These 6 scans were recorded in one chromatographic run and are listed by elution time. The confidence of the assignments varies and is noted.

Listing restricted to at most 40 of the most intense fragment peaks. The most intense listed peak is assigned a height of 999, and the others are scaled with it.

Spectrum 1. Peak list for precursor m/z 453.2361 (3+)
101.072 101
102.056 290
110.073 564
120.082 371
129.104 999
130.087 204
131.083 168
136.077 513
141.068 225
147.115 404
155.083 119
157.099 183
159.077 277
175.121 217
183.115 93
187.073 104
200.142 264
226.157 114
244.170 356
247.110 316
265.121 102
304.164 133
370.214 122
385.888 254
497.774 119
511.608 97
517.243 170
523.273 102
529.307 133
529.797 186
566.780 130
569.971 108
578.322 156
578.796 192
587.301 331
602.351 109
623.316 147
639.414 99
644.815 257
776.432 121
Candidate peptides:
1. EYASPAHAVDAVK	moderate
Observed mass: 1356.686 Da
Peak labels:
  102.06 a1
  110.07 imm(H)
  129.10 y1-H2O
  130.09 y1-NH3
  136.08 imm(Y)
  147.12 y1
  265.12 a2
  370.21 y7(2+)
  497.77 y10(2+)
  602.35 y6

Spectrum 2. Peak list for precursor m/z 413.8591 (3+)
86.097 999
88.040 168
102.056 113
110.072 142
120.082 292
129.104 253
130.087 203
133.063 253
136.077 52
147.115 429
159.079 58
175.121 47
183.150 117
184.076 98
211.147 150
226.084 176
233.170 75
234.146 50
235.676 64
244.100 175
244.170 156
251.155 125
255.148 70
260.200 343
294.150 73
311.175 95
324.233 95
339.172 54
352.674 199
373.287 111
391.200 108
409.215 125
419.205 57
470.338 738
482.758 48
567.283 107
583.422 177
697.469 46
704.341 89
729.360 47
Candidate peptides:
1. DC[Carbamidomethyl]FLHDFASK	very high
Formula: C55H78N14O17S; Monoisotopic mass: 1238.5390 Da; Precursor mass error: +13.3 ppm; Taxon: Homo sapiens; Observed mass: 1238.555 Da; Stretches of unproven order: D1-C2, D6-A8
Peak labels:
  86.10 imm(L/I)
  88.04 a1
  110.07 imm(H)
  120.08 imm(F)
  129.10 y1-H2O
  130.09 y1-NH3
  147.12 y1
  159.08 int AS
  234.15 y2
  352.67 y6(2+)
  409.22 y7(2+)
  482.76 y8(2+)
  567.28 y5
  704.34 y6

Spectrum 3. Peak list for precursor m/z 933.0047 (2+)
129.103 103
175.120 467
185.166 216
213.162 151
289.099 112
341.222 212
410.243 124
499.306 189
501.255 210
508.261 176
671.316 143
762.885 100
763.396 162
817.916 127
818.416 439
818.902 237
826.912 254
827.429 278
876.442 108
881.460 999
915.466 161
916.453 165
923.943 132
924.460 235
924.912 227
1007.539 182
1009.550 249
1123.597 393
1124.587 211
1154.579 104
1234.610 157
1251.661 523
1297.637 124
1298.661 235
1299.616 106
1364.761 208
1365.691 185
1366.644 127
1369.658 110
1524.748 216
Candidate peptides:
1. LVQC[Carbamidomethyl]IQNKPLYFADR	very high
Formula: C84H133N23O23S; Monoisotopic mass: 1863.9665 Da; Precursor mass error: +15.2 ppm; Taxon: Homo sapiens; Observed mass: 1863.995 Da; Stretches of unproven order: P9-L10, F12-D14
Peak labels:
  175.12 y1
  185.17 a2
  213.16 b2
  289.10 int QC[Carbamidomethyl]
  341.22 b3
  501.26 b4
  508.26 y4
  671.32 y5
  762.89 y12(2+)
  817.92 y13-H2O(2+)
  818.42 y13-NH3(2+)
  826.91 y13(2+)
  876.44 y14(2+)
  881.46 y7
  924.46 precursor-NH3(2+)
  1009.55 y8
  1123.60 y9
  1234.61 y10-NH3
  1251.66 y10
  1364.76 y11
  1524.75 y12

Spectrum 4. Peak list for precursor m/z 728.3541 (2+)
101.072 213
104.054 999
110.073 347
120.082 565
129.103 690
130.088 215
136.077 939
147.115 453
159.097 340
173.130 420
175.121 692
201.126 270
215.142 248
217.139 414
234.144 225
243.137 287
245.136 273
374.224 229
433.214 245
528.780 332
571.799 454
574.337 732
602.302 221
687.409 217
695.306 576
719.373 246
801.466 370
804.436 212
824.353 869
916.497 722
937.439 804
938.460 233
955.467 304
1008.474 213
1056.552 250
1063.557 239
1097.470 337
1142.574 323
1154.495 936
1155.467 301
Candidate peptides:
1. YDNFDNISLAQR	very high
Formula: C63H94N18O22; Monoisotopic mass: 1454.6790 Da; Precursor mass error: +10.1 ppm; Taxon: Homo sapiens; Observed mass: 1454.694 Da; Stretches of unproven order: Y1-N3, N6-I7, S8-Q11
Peak labels:
  101.07 imm(Q)
  120.08 imm(F)
  136.08 imm(Y)
  175.12 y1
  574.34 y5
  801.47 y7
  916.50 y8
  1063.56 y9

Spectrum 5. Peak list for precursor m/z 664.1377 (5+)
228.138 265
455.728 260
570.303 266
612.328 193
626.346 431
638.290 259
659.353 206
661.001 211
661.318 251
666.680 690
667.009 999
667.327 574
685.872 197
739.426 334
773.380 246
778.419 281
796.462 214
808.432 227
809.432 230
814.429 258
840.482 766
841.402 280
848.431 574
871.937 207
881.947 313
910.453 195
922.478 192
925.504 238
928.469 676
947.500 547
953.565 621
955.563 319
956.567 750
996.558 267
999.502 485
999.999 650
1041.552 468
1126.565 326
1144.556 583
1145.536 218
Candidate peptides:
1. VDHQTGPIVWGEPGTN[Deamidated]GQHAFYQLIHQGTK	high
Formula: C149H218N42O45; Monoisotopic mass: 3315.6061 Da; Precursor mass error: +13.9 ppm; Taxon: Homo sapiens; Observed mass: 3315.652 Da; Stretches of unproven order: V1-G6, P7-I8, W10-E12, P13-T15, G17-Q23, H26-K30
Peak labels:
  570.30 y5
  638.29 b6
  796.46 y7
  814.43 y14(2+)
  848.43 b8
  871.94 y15(2+)
  947.50 b9
  999.50 y18(2+)
  1000.00 y18(2+) isotope

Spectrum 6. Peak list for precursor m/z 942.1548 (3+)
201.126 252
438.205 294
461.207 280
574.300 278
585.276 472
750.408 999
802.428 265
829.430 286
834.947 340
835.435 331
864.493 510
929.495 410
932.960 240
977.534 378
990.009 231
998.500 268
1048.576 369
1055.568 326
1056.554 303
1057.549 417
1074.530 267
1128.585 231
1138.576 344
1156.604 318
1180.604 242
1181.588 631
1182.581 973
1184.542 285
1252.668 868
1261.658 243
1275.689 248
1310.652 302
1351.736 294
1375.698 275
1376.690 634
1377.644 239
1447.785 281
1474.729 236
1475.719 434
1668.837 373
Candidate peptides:
1. QPTQFINPETPGYVGFANLPNQVHR	high
Formula: C128H190N36O37; Monoisotopic mass: 2823.4093 Da; Precursor mass error: +11.8 ppm; Taxon: Homo sapiens; Observed mass: 2823.443 Da; Stretches of unproven order: Q1-N7, P8-T10, P11-G12, G15-F16, N18-L19, P20-R25
Peak labels:
  438.21 b4-NH3
  585.28 b5-NH3
  750.41 y6
  829.43 b7
  834.95 y15(2+)
  977.53 y8
  990.01 y18-NH3(2+)
  1048.58 y9
  1252.67 y11
  1310.65 b12
  1351.74 y12

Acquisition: Taxon: Homo sapiens. Human proximal tubular HK-2 cells were exposed to sodium oxalate (with sodium selenite also studied) to investigate oxalate-induced injury and ferroptosis by label-free proteomics. These runs hold untreated HK-2 cells and sodium oxalate-treated cells, three replicates each. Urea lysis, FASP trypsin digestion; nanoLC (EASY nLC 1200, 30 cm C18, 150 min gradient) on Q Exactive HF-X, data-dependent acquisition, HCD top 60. The sample: strain: HK-2; material: cells. The digestion used trypsin. The fragmentation method was HCD.